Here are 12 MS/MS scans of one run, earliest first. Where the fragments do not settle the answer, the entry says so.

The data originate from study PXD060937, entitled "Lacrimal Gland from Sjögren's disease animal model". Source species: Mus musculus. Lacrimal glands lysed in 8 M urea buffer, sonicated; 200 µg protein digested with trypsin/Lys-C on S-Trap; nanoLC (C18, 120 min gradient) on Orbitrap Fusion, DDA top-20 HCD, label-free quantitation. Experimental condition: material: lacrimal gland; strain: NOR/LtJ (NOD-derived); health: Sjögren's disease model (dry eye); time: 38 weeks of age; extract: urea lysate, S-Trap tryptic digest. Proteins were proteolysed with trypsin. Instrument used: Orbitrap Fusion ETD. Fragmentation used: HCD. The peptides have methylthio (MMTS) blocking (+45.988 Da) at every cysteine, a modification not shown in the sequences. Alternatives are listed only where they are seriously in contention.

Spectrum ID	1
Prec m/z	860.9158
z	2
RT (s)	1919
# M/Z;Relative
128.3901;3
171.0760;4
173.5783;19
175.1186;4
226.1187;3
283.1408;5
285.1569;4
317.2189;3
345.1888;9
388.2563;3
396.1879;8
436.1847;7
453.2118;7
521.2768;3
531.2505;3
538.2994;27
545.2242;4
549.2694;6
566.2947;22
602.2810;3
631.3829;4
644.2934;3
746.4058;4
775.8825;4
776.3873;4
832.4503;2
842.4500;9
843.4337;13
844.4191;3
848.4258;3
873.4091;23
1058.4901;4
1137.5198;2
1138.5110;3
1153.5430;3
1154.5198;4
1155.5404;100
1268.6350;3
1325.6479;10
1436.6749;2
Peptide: unidentified
Observed mass: 1719.817 Da

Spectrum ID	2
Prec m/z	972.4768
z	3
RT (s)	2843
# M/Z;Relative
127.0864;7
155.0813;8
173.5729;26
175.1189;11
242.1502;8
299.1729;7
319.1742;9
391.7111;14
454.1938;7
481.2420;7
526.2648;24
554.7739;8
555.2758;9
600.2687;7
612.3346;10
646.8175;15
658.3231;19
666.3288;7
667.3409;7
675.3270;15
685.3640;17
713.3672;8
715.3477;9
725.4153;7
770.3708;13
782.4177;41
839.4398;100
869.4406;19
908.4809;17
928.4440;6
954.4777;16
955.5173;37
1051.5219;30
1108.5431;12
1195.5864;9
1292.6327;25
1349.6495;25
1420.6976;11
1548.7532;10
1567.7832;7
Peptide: no confident match
Observed mass: 2914.409 Da

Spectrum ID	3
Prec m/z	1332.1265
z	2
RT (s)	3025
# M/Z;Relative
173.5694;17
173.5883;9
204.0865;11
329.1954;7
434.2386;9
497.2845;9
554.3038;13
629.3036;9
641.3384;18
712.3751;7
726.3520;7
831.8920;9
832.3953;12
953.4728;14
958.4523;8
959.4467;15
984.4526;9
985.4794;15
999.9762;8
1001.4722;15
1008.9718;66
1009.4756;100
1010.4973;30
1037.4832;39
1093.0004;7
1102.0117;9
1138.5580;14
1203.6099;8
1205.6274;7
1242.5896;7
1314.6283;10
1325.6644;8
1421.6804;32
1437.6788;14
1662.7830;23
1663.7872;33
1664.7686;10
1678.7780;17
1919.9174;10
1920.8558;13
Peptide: GFSGLQGPP(ox)GSPGSPGEQGPSGASGPAGPR (35%) or none of these (65%)
Observed mass: 2662.238 Da
Fragment annotation:
329.20 → y_3
497.28 → y_5
554.30 → y_6
641.34 → y_7
712.38 → y_8
953.47 → y_11
1010.50 → y_12
1138.56 → y_13
1421.68 → y_16
1662.78 → y_19
831.89 → y_19(2+)
1008.97 → y_23(2+)
1037.48 → y_24(2+)
1001.47 → b_11
1242.59 → b_14
999.98 → y_23-H2O(2+)
1093.00 → y_25-NH3(2+)
629.30 → b_7-H2O
726.35 → b_8-H2O
984.45 → b_11-NH3
832.40 → y_19(2+) iso1
1009.48 → y_23(2+) iso1
1663.79 → y_19 iso1

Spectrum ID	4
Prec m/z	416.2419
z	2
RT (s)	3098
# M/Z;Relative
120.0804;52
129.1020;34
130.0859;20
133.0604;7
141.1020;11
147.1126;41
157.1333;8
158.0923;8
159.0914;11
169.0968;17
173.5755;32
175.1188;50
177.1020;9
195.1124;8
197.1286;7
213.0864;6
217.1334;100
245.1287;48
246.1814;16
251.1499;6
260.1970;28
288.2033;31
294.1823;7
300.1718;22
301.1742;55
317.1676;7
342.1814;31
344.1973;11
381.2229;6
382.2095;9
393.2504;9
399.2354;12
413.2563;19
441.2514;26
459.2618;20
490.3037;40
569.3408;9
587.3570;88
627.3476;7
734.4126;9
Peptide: PFPPFVK (99%)
PTMs: none
Theoretical neutral mass: 830.4691 Da
Protein: Lactoperoxidase (Lpo, Q5SW46)
Position in protein: 340-346
Observed mass: 830.469 Da
Order not shown by the fragments: P1-F2
Fragment annotation:
147.11 → y_1
246.18 → y_2
393.25 → y_3
490.30 → y_4
587.36 → y_5
294.18 → y_5(2+)
245.13 → b_2
342.18 → b_3
129.10 → y_1-H2O
130.09 → y_1-NH3
217.13 → a_2
195.11 → internal PP
344.20 → internal PFV
441.25 → internal PPFV
120.08 → imm F

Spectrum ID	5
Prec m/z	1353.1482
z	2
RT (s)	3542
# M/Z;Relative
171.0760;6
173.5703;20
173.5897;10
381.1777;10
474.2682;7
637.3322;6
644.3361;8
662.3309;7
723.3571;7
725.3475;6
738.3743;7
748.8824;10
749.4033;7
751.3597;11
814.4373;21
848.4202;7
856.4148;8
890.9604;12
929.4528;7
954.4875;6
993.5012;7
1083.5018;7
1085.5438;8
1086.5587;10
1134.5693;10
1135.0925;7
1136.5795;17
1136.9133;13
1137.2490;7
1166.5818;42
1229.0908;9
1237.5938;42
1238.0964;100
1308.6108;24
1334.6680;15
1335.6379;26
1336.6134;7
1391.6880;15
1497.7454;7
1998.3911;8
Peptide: MVPPDAPSSVSTGSPQPPSFTYAQQK picked at isotope +1 (60%) or none of these (40%)
Observed mass: 2704.282 Da (M+1 peak)
Fragment annotation:
474.27 → y_4
637.33 → y_5
738.37 → y_6
1166.58 → y_10
1391.69 → y_12
1237.59 → y_24(2+)
1229.09 → y_24-NH3(2+)
381.18 → internal PPDA
1238.10 → y_24(2+) iso1

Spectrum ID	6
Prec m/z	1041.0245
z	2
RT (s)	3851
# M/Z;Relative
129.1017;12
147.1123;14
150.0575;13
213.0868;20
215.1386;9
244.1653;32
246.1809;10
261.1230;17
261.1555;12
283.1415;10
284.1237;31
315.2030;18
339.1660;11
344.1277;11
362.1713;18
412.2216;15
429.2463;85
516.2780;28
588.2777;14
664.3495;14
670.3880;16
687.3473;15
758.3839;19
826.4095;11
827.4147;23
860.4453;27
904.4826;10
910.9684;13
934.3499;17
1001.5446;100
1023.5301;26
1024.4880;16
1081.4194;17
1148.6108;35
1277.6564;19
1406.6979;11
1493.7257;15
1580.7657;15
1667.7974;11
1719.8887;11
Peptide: PYTPVSSDDDKGFVDLVVK (60%) or none of these (40%)
Observed mass: 2080.034 Da
Fragment annotation:
147.11 → y_1
246.18 → y_2
1719.89 → y_16
860.45 → y_16(2+)
910.97 → y_17(2+)
261.12 → b_2
362.17 → b_3
129.10 → y_1-H2O

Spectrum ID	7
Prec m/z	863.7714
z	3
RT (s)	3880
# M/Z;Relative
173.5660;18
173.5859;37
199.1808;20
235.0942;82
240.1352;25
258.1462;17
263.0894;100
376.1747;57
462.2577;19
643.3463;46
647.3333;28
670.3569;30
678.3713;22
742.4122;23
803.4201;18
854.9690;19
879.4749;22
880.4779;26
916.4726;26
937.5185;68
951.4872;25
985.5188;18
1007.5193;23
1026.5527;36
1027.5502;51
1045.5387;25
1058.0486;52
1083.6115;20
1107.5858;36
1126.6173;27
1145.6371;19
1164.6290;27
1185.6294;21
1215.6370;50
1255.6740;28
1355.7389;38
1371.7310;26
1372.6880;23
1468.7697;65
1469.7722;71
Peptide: CLLVTLASHHPADFTPAVHASLDK (90%)
PTMs: only the fixed ones
Theoretical neutral mass: 2588.2879 Da
Observed mass: 2588.292 Da
Order not shown by the fragments: C1-L2, L6-H9, P11-D13, F14-T15, P16-V18, H19-A20, S21-K24
Fragment annotation:
462.26 → y_4
670.36 → y_6
937.52 → y_9
1185.63 → y_11
1468.77 → y_14
803.42 → y_15(2+)
1007.52 → y_19(2+)
1058.05 → y_20(2+)
1107.59 → y_21(2+)
263.09 → b_2
376.17 → b_3
258.15 → y_5-H2O(2+)
742.41 → b_7-H2O
951.49 → b_18-H2O(2+)
235.09 → a_2
1469.77 → y_14 iso1

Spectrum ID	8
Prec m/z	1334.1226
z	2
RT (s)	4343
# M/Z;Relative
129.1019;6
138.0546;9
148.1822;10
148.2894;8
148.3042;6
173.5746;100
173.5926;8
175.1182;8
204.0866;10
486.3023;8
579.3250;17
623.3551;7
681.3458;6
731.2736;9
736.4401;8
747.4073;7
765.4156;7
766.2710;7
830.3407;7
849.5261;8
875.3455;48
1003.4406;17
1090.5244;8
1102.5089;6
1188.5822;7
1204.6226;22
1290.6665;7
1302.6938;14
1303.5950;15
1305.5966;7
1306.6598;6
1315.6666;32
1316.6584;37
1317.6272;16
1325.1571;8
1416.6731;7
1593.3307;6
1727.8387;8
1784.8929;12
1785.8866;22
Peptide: GYEN(deam)GNFVGPTIISNVKPSMTCYK picked at isotope +1 (80%) or GYENGN(deam)FVGPTIISNVKPSMTCYK picked at isotope +1 (5%)
Protein: Methylmalonate-semialdehyde/malonate-semialdehyde dehydrogenase [acylating], mitochondrial (Aldh6a1, Q9EQ20)
Position in protein: 392-415
Observed mass: 2666.231 Da (M+1 peak)
Fragment annotation (top candidate):
875.35 → y_7
1003.44 → y_8
1102.51 → y_9
1303.60 → y_11
1416.67 → y_12
1727.84 → y_15
1784.89 → y_16
129.10 → y_1-H2O
766.27 → b_7-NH3
1785.89 → y_16 iso1

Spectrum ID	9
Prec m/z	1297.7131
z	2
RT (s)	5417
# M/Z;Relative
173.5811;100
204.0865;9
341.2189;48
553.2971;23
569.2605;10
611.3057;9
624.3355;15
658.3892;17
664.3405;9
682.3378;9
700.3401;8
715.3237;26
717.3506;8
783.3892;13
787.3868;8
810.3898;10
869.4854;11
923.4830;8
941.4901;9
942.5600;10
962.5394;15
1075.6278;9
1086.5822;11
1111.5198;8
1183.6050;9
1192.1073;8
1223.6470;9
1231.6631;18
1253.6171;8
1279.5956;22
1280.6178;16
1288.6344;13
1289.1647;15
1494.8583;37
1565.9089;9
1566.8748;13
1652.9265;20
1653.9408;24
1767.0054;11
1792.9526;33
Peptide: LLTEDGAQLSAPVVLSVLYAPDPPK picked at isotope +1 (90%)
PTMs: none
Theoretical neutral mass: 2592.4051 Da
Protein: Sialoadhesin (Siglec1, Q62230)
Position in protein: 772-796
Observed mass: 2593.412 Da (M+1 peak)
Order not shown by the fragments: L1-L9, P12-L15, S16-Y19, P21-D22, P23-K25
Fragment annotation:
341.22 → y_3
553.30 → y_5
624.34 → y_6
1086.58 → y_10
1494.86 → y_14
1565.91 → y_15
1652.93 → y_16
941.49 → b_9
1231.66 → y_24-H2O(2+)
611.31 → b_6-H2O
682.34 → b_7-H2O
810.39 → b_8-H2O
923.48 → b_9-H2O
1653.94 → y_16 iso1

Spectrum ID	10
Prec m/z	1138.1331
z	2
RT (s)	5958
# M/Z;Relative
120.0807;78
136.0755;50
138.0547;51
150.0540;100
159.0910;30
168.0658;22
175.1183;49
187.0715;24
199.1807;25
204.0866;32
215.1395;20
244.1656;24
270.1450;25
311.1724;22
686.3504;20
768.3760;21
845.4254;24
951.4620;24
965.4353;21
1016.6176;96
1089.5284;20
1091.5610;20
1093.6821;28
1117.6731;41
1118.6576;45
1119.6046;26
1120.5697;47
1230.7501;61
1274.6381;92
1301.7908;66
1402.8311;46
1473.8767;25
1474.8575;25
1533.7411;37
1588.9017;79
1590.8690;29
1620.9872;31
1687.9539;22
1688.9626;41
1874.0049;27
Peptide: LSSLGEVDATALTPELLLYIR picked at isotope +1 (99%)
PTMs: none
Theoretical neutral mass: 2273.2519 Da
Protein: Sec1 family domain-containing protein 2 (Scfd2, Q8BTY8)
Position in protein: 197-217
Observed mass: 2274.252 Da (M+1 peak)
Order not shown by the fragments: L1-L4, G5-E6, P14-I20
Fragment annotation:
175.12 → y_1
1016.62 → y_8
1117.67 → y_9
1230.75 → y_10
1301.79 → y_11
1402.83 → y_12
1473.88 → y_13
1588.90 → y_14
1687.95 → y_15
1874.00 → y_17
270.15 → b_3-H2O
136.08 → imm Y
1688.96 → y_15 iso1

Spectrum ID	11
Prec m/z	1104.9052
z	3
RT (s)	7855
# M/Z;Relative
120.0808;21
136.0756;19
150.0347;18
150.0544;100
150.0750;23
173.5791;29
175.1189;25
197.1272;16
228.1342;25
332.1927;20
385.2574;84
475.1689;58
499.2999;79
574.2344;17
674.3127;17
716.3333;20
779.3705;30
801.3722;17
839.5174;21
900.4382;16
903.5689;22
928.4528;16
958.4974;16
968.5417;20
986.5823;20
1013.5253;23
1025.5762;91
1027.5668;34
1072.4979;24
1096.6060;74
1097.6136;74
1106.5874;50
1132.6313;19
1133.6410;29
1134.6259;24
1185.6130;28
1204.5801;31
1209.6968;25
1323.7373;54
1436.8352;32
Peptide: ITWSELSESGLPLCDVVINLAGENILNPLR picked at isotope +1 (90%)
PTMs: only the fixed ones
Theoretical neutral mass: 3310.6941 Da
Protein: Epimerase family protein SDR39U1 (Sdr39u1, Q5M8N4)
Position in protein: 39-68
Observed mass: 3311.694 Da (M+1 peak)
Order not shown by the fragments: I1-V17, N24-L26, P28-L29
Fragment annotation:
175.12 → y_1
385.26 → y_3
499.30 → y_4
839.52 → y_7
968.54 → y_8
1025.58 → y_9
1096.61 → y_10
1209.70 → y_11
1323.74 → y_12
1436.84 → y_13
197.13 → b_2-H2O
928.45 → b_8-H2O
1072.50 → b_10-H2O
228.13 → internal IN
475.17 → internal PLCD
574.23 → internal PLCDV
1097.61 → y_10 iso1

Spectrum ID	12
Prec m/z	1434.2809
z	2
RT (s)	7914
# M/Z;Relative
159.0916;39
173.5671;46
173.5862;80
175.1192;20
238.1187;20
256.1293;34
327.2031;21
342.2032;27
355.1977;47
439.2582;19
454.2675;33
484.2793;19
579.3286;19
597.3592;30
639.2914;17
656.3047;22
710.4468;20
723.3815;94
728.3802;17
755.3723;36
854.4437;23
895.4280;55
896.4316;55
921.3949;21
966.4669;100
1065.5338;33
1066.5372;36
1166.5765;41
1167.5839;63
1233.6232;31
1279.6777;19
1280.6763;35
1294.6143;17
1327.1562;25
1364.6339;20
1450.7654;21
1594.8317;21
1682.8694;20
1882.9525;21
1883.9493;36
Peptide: LLDVVGLPELVIQLATSAITEAGDDWK picked at isotope +1 (50%) or none of these (50%)
Observed mass: 2866.547 Da (M+1 peak)
Fragment annotation:
921.39 → y_8
1364.63 → y_13
342.20 → b_3
597.36 → b_6
710.45 → b_7
159.09 → imm W